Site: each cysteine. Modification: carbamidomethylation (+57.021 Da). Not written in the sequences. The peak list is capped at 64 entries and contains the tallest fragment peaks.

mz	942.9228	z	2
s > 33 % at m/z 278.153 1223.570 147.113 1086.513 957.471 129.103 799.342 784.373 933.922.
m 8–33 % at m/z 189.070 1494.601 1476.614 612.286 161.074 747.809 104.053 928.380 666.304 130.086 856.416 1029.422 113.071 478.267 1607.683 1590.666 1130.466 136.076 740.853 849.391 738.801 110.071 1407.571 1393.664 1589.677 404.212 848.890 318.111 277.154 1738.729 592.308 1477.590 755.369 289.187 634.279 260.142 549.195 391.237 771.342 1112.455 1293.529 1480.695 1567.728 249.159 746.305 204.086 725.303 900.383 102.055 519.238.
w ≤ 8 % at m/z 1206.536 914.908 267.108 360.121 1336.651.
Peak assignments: 147.113 [y1] | 278.153 [y2] | 391.237 [y3] | 478.267 [y4] | 592.308 [y5] | 755.369 [y6] | 856.416 [y7] | 957.471 [y8] | 1086.513 [y9] | 1223.570 [y10] | 612.286 [y10++] | 1336.651 [y11] | 1393.664 [y12] | 1480.695 [y13] | 740.853 [y13++] | 1567.728 [y14] | 784.373 [y14++] | 848.890 [y15++] | 189.070 [b2] | 318.111 [b3] | 549.195 [b6] | 799.342 [b8] | 928.380 [b9] | 1029.422 [b10] | 1130.466 [b11] | 1293.529 [b12] | 1407.571 [b13] | 1494.601 [b14] | 747.809 [b14++] | 1607.683 [b15] | 1738.729 [b16] | 129.103 [y1-H2O] | 130.086 [y1-NH3] | 260.142 [y2-H2O] | 1206.536 [y10-NH3] | 1112.455 [b11-H2O] | 1476.614 [b14-H2O] | 1477.590 [b14-NH3] | 738.801 [b14-H2O++] | 1589.677 [b15-H2O] | 1590.666 [b15-NH3] | 161.074 [a2] | 771.342 [a8] | 900.383 [a9] | 933.922 [p-H2O++] | 267.108 [internal HE] | 102.055 [E immonium] | 104.053 [M immonium] | 110.071 [H immonium] | 136.076 [Y immonium] | 849.391 [y15++ isotope]
Putative IDs:
1. GMESSGLHETTYNSIMK | 99%
Calculated mass: 1883.8393 Da; Mass error: -4.4 ppm; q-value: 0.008

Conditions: Digestion protease: trypsin. The mass spectrometer used for acquisition was Q Exactive HF.